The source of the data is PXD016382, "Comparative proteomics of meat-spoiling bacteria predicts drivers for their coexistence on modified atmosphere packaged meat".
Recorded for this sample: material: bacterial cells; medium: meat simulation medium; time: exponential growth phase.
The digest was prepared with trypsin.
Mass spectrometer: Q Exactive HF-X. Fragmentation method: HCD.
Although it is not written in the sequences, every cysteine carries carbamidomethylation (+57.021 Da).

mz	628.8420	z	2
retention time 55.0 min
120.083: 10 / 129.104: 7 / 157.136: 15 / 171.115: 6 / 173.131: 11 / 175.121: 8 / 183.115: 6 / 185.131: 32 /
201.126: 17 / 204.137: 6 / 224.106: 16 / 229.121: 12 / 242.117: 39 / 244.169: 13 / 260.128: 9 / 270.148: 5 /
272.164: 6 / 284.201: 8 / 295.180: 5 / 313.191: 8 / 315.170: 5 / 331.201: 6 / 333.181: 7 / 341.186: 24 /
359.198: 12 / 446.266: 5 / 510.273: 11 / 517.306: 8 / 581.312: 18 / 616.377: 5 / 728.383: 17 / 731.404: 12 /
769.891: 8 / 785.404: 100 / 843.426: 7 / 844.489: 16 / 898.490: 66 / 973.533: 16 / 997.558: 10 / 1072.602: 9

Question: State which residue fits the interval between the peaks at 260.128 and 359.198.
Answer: Subtraction gives 99.070, which matches the residue mass of valine (V) (99.068).

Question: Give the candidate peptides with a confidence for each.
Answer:
#1 ASTVLGFAFTSR, probability 99%

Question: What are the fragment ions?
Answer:
120.083 immonium F
171.115 internal-LG
173.131 internal-TV-CO
175.121 y1
183.115 internal-TV-H2O
201.126 internal-TV
242.117 b3-H2O
260.128 b3
331.201 a4
341.186 b4-H2O
359.198 b4
510.273 y4
581.312 y5
728.383 y6
785.404 y7
898.490 y8
997.558 y9
Further peaks fit a co-eluting peptide: LAVELDVAIEGK (2+), giving b2 185.131, y2 204.137, b3 284.201, y3 333.181, y4 446.266, y5 517.306, y6 616.377, y7 731.404, y8 844.489, y9 973.533, y10 1072.602